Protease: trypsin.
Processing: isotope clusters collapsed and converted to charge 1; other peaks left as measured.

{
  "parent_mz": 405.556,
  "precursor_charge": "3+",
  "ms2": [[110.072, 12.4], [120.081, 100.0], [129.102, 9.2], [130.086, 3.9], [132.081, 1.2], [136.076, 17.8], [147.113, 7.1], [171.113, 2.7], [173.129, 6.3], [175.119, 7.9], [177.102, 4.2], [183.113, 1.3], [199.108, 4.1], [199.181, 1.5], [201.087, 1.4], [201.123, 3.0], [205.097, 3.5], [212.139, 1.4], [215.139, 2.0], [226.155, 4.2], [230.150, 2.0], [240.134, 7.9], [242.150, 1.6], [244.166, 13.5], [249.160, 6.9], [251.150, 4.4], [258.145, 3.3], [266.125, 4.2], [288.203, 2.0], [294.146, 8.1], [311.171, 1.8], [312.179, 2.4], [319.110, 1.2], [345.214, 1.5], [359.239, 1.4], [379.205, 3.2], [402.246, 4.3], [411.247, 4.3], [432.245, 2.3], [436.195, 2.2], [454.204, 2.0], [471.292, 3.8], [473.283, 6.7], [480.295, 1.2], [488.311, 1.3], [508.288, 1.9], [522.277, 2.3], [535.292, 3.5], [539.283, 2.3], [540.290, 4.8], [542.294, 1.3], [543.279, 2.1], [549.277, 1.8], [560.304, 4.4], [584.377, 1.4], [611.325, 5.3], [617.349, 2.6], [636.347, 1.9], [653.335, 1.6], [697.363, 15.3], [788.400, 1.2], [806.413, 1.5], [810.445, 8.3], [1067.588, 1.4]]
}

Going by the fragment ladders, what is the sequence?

The precursor, m/z 405.556 with charge state 3+, has neutral mass 1213.646 Da.

Here is the y series, read from the C-terminus and starting from water plus a proton (19.018):
y1 147.113: +128.095 = K
y2 244.166: +97.053 = P
y3 345.214: +101.048 = T
y4 432.245: +87.031 = S
y5 560.304: +128.059 = Q
y6 697.363: +137.059 = H
y7 810.445: +113.082 = L/I
y(n) 1067.588: +257.143 = a gap (could be E + K, or R + T, in either order)
Step from the last y ion to MH+: 147.07 = F

From these steps alone: F[257.143]LHQSTPK. I and L are not distinguished.

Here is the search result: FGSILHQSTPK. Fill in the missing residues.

257.143: GSI, 257.138 by calculation
Peptide mass: 1213.646 Da (calculated).

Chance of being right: 0.99
Peak assignments: 120.081 [Imm-F]; 697.363 [y6]; 244.166 [y2]; 110.072 [Imm-H]; 129.102 [y1-H2O]; 810.445 [y7]; 240.134 [GSI-H2O internal]; 147.113 [y1]; 173.129 [SI-CO internal]; 560.304 [y5]; 251.150 [LH internal]; 266.125 [HQ internal]; 177.102 [a2]; 226.155 [y2-H2O]; 199.108 [TP internal]; 130.086 [y1-NH3]; 205.097 [b2]; 258.145 [GSI internal]; 201.123 [SI internal]; 171.113 [TP-CO internal]; 432.245 [y4]; 543.279 [y5-NH3]; 454.204 [HQST internal]; 345.214 [y3]; 1067.588 [y10]; 183.113 [SI-H2O internal]; 542.294 [y5-H2O]